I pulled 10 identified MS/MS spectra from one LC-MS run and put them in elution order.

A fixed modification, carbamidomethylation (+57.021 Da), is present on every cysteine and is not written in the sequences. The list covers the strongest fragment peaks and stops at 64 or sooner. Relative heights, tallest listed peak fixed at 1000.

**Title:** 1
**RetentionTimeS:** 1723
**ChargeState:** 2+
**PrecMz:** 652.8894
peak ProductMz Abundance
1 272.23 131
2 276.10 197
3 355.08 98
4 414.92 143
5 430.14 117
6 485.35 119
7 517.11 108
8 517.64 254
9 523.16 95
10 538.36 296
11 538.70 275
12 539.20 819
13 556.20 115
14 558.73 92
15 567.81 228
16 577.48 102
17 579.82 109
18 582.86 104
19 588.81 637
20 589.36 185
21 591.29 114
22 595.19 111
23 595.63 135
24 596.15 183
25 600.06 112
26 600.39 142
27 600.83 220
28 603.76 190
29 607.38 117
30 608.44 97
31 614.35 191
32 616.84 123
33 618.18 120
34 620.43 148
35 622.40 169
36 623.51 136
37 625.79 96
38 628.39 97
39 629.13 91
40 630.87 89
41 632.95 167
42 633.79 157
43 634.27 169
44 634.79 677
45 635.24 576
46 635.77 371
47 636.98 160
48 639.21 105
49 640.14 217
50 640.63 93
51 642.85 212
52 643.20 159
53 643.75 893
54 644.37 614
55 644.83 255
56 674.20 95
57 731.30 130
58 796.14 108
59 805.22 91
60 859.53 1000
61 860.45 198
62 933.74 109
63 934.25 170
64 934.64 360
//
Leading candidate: VAFKPTSTIGRK
Probability correct: 98%
Chemical formula: C59H101N17O16
Observed mass: 1303.764 Da
Identified fragments:
  859.53 y8
  731.30 b7
  643.75 precursor-H2O²⁺
  860.45 y8 13C

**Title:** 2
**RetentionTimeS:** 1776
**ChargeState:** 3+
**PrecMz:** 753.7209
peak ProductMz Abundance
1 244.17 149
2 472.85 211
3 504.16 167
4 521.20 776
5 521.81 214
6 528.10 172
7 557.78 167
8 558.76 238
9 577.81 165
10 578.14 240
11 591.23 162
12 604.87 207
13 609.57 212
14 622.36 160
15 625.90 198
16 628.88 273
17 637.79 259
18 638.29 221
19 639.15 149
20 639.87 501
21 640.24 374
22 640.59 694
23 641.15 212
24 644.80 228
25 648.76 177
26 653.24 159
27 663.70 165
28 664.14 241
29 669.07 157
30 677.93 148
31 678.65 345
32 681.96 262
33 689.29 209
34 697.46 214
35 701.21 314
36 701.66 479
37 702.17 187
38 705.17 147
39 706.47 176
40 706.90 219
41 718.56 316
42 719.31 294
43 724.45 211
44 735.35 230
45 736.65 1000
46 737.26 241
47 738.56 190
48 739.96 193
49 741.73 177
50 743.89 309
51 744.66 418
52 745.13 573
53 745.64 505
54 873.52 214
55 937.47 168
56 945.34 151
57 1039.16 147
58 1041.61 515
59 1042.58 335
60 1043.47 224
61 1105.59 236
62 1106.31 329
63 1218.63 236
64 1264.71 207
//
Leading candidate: SGSSDVRQSSNLPAGSGQLKAGR
Probability correct: 90%
Chemical formula: C90H155N33O35
Observed mass: 2258.141 Da
Identified fragments:
  873.52 y9
  472.85 y10²⁺
  1041.61 y11
  521.20 y11²⁺
  578.14 y12²⁺
  678.65 y14²⁺
  689.29 b7
  1105.59 b11
  1218.63 b12
  653.24 b20³⁺
  609.57 y18³⁺ or b12²⁺
  1042.58 y11 13C

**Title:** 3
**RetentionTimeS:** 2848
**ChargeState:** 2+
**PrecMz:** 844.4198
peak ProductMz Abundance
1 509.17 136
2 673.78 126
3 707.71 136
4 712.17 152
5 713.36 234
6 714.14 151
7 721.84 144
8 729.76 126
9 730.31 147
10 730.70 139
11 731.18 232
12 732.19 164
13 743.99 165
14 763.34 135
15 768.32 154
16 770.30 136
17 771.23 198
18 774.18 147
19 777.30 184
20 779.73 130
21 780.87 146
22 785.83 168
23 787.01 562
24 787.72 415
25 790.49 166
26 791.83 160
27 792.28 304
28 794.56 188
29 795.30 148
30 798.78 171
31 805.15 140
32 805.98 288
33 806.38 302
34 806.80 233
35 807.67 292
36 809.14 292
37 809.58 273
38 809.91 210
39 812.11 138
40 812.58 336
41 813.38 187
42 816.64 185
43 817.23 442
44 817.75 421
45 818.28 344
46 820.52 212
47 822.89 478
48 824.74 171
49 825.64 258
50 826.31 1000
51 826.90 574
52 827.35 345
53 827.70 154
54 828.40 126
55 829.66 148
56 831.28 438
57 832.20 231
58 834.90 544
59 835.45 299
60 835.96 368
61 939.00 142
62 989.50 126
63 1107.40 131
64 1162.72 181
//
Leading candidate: LGGDALGDYLSTHPSGK
Probability correct: 90%
Chemical formula: C73H114N20O26
Observed mass: 1686.825 Da
Identified fragments:
  713.36 y7
  826.31 y8
  989.50 y9
  509.17 b6-H2O
  835.45 precursor-H2O²⁺

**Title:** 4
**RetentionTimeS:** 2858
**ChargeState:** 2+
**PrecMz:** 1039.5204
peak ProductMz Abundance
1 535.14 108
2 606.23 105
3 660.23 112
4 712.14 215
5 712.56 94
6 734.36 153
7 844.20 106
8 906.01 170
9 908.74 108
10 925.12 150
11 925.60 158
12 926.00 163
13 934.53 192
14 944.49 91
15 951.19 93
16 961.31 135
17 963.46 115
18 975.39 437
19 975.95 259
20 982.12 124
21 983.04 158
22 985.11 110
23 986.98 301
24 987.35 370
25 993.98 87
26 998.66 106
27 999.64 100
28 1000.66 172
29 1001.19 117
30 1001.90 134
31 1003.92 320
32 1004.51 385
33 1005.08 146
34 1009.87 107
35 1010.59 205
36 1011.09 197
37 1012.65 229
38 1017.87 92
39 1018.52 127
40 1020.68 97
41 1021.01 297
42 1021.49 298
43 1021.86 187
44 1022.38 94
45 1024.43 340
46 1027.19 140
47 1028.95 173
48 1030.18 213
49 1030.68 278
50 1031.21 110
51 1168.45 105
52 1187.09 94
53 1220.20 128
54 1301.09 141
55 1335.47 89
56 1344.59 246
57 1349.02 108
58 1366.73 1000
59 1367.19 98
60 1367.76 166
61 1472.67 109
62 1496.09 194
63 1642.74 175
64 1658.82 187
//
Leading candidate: KFCFEPTSFTVKADSVSK
Probability correct: 99%
Chemical formula: C94H144N22O29S
Observed mass: 2077.026 Da
Identified fragments:
  535.14 y5
  606.23 y6
  734.36 y7
  934.53 y9
  1366.73 y13
  1642.74 y15
  975.39 y17²⁺
  1344.59 b11
  1472.67 b12
  1658.82 b14
  1030.68 precursor-H2O²⁺

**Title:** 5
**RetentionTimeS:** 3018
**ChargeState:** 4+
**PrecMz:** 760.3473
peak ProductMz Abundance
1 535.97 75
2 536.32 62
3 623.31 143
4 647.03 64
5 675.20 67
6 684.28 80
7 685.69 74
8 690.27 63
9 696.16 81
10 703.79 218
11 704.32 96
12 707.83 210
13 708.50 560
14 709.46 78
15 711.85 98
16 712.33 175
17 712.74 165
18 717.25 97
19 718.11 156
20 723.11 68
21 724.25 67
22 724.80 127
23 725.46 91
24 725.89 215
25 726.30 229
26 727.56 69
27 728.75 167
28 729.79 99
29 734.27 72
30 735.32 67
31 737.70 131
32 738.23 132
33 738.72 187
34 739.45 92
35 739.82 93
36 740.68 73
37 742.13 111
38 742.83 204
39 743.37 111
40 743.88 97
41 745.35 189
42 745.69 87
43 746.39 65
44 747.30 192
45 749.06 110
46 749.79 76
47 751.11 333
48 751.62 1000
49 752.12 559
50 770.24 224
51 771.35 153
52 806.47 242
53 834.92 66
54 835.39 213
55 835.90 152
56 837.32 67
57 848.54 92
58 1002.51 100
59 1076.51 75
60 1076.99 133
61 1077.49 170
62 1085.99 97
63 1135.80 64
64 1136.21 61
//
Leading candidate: ASISHDQPVLCSAWKDDGTTVFSGGCDK
Probability correct: 90%
Chemical formula: C128H196N36O46S2
Protein: Protein RAE1 (RAE1, Q38942)
Protein's organism: Arabidopsis thaliana
Observed mass: 3037.360 Da
Identified fragments:
  623.31 y6
  770.24 y7

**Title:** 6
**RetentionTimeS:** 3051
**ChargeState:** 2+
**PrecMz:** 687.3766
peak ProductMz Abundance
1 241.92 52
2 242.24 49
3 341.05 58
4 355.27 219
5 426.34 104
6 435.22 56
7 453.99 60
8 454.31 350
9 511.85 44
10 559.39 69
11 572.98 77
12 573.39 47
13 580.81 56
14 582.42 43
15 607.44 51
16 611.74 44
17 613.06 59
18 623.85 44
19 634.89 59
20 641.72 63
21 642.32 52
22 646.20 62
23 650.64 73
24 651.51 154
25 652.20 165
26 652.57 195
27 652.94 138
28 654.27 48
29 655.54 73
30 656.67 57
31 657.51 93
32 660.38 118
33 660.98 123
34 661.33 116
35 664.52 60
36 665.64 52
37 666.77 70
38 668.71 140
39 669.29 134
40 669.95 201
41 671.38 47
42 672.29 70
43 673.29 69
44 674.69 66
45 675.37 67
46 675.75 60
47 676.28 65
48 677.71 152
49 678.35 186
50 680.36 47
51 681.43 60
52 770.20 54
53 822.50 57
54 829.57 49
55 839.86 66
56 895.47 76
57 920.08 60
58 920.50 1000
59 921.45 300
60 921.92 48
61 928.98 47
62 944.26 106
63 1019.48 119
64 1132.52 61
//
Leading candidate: LQLVPTYPEGTR
Probability correct: 90%
Chemical formula: C62H100N16O19
Observed mass: 1372.739 Da
Identified fragments:
  559.39 y5
  920.50 y8
  1019.48 y9
  1132.52 y10
  242.24 b2
  355.27 b3
  454.31 b4
  895.47 b8-NH3
  426.34 a4
  678.35 precursor-H2O²⁺
  921.45 y8 13C

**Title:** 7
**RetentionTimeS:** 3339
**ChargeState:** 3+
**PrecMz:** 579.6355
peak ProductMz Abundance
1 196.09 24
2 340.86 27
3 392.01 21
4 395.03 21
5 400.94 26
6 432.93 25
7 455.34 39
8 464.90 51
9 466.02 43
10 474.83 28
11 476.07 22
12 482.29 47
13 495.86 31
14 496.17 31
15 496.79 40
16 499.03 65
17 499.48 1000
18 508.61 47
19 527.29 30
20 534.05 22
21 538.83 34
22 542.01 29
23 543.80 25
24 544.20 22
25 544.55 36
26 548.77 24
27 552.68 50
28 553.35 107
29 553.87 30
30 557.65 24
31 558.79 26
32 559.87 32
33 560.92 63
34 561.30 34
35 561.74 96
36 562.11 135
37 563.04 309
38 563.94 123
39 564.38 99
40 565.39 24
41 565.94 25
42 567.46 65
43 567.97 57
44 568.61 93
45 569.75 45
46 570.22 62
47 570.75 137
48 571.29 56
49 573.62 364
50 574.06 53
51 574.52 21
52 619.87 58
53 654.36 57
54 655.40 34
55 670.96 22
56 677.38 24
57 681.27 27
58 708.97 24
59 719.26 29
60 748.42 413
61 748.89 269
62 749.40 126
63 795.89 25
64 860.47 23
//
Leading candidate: QLPCSLEDLYKGVSK
Probability correct: 90%
Chemical formula: C76H125N19O25S
Observed mass: 1735.885 Da
Identified fragments:
  748.42 y13²⁺
  499.48 y13³⁺ or b4
  573.62 precursor-H2O³⁺

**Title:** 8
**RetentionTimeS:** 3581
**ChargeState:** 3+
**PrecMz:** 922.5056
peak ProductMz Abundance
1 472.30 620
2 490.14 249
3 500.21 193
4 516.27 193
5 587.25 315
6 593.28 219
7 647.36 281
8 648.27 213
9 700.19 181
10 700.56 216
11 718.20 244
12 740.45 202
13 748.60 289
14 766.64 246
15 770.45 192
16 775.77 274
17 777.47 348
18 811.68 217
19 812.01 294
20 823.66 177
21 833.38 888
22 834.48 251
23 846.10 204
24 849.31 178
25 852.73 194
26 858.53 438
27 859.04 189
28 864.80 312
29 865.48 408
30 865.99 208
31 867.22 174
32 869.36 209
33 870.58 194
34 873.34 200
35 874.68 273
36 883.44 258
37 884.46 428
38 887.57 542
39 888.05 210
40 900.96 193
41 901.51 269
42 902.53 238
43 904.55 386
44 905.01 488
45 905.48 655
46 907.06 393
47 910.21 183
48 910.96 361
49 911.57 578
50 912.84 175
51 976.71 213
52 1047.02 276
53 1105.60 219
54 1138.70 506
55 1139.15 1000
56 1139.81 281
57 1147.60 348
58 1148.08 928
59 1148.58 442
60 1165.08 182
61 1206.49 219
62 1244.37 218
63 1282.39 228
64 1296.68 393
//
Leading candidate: GFERPSPIQEESIPIALTGRDILAR
Probability correct: 90%
Chemical formula: C122H201N35O38
Observed mass: 2764.495 Da
Identified fragments:
  472.30 y4
  901.51 y8
  748.60 y14²⁺
  1047.02 y19²⁺
  1138.70 y21²⁺
  811.68 y22³⁺
  490.14 b4
  884.46 b8
  1148.08 b21²⁺
  1296.68 b24²⁺
  864.80 b24³⁺
  883.44 y8-H2O
  587.25 y5 or b5

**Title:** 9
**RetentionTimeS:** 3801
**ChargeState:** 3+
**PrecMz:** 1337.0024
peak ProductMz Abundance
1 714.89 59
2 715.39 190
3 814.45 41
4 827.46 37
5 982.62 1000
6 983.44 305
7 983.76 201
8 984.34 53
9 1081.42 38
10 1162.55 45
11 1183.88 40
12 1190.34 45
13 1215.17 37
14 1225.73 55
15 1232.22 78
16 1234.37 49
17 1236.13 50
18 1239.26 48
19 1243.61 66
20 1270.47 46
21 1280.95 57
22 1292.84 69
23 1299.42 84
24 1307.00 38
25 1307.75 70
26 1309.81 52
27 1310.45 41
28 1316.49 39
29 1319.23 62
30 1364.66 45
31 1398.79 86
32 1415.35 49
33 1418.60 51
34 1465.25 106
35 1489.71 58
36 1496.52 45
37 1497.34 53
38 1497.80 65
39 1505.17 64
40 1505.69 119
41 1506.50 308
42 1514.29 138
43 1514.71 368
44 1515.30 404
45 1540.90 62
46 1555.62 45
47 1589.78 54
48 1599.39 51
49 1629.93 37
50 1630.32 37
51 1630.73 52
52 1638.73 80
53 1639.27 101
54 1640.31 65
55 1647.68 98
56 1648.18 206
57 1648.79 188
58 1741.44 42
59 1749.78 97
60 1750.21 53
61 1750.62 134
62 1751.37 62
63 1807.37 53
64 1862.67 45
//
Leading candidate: ANVILPASAFTEKEGTYENTEGFTQQTVPAVPTVGDAR
Probability correct: 90%
Chemical formula: C176H274N46O61
Observed mass: 4007.985 Da
Identified fragments:
  715.39 y7
  814.45 y8
  982.62 y10
  1749.78 y33²⁺
  1629.93 b16
  1514.71 b28²⁺
  1648.18 b31²⁺
  1505.69 b28-NH3²⁺ or b28-H2O²⁺
  1639.27 b31-NH3²⁺ or b31-H2O²⁺
  983.44 y10 13C

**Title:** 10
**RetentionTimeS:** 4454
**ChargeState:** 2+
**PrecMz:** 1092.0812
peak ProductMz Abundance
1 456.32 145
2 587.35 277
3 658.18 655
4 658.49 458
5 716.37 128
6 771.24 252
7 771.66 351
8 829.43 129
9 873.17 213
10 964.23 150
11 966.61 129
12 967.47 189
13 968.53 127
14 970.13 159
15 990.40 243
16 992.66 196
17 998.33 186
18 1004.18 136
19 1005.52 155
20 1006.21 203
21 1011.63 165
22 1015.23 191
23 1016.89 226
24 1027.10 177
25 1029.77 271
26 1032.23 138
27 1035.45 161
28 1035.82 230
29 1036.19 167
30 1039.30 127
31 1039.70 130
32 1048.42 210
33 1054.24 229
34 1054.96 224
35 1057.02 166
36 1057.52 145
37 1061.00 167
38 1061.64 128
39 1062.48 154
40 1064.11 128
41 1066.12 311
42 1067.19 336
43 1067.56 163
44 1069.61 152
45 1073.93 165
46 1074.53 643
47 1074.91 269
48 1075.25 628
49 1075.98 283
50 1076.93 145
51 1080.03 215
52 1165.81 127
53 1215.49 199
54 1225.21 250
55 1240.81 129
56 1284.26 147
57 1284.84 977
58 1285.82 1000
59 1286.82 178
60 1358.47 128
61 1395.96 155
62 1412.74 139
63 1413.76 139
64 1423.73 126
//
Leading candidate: [+42.0106]-SCLALALQPANGSDILLQTR
Probability correct: 90%
Chemical formula: C93H159N27O31S
Protein: (thale cress) hypothetical protein (AXX17_At5g56720, A0A178UDG0)
Protein's organism: Arabidopsis thaliana
Observed mass: 2182.148 Da
Identified fragments:
  1284.84 y12
  1412.74 y13
  587.35 b5
  658.18 b6
  771.66 b7
  1067.56 b10
  456.32 b4-H2O
  1423.73 b14-NH3
  1413.76 y13 13C

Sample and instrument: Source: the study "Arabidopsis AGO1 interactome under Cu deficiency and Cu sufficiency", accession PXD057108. organism=Arabidopsis thaliana. Sample conditions: strain: Col-0; material: seedlings; time: 12 days growth; extract: Strep-Tactin affinity purification of TST-AGO1 complexes. Cleavage enzyme: trypsin. Fragment spectra were generated by CID and measured on Orbitrap Fusion. Low-resolution MS/MS; allow 0.5 m/z on fragment masses.